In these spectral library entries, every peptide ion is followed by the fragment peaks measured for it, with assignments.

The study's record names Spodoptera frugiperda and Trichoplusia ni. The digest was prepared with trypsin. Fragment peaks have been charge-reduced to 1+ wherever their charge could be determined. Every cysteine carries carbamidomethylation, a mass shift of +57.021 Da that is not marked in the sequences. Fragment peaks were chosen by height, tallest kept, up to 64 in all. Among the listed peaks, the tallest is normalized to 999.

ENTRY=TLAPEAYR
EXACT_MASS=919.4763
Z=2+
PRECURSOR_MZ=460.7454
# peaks
141.102 [14] = int(AP-CO)
143.118 [14]
169.097 [16] = int(AP)
175.119 [46] = y(1)+
187.144 [581] = a(2)+
199.108 [20] = int(PE-CO)
215.139 [331] = b(2)+
227.104 [24] = int(PE)
235.120 [25]
286.176 [39] = b(3)+
298.140 [32] = int(APE)
338.183 [12] = y(2)+
392.194 [13] = y(3)-NH3+
409.220 [112] = y(3)+
538.264 [128] = y(4)+
618.291 [26] = y(5)-NH3+
635.316 [999] = y(5)+
688.341 [12] = y(6)-H2O+
689.324 [28] = y(6)-NH3+
706.353 [659] = y(6)+
819.436 [25] = y(7)+
831.405 [47]
Est. probability: 0.99

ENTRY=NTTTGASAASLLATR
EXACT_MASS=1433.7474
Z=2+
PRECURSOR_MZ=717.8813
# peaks
120.081 [106]
126.054 [114]
129.102 [97]
130.086 [37]
143.503 [23]
147.112 [108]
171.076 [50]
175.120 [34] = y(1)+
175.220 [23]
178.234 [145]
181.060 [36]
185.092 [95]
186.124 [40]
188.103 [129] = a(2)+
189.086 [27]
198.087 [53] = b(2)-H2O+
199.071 [164] = b(2)-NH3+
202.082 [27]
204.134 [276]
216.098 [284] = b(2)+
217.082 [56]
233.163 [30]
243.652 [30]
248.161 [27]
255.097 [581]
262.139 [40]
269.077 [29]
281.126 [38]
298.139 [98]
299.136 [158] = b(3)-H2O+
317.150 [30] = b(3)+
317.219 [244]
347.205 [106] = y(3)+
359.138 [39]
361.243 [47]
374.170 [193]
380.971 [28]
382.172 [37]
400.183 [133] = b(4)-H2O+
402.166 [749]
442.279 [42] = y(4)-H2O+
464.286 [127]
476.271 [46]
488.234 [104]
515.250 [148]
573.369 [47] = y(5)+
660.404 [185] = y(6)+
662.353 [38]
700.362 [109]
731.441 [308] = y(7)+
754.403 [34]
790.416 [227]
802.484 [295] = y(8)+
803.366 [101]
803.875 [193]
889.512 [841] = y(9)+
919.455 [99]
960.551 [343] = y(10)+
1017.570 [999] = y(11)+
1033.494 [136]
1103.501 [42]
1118.617 [853] = y(12)+
1120.522 [420]
1219.663 [578] = y(13)+
Est. probability: 0.99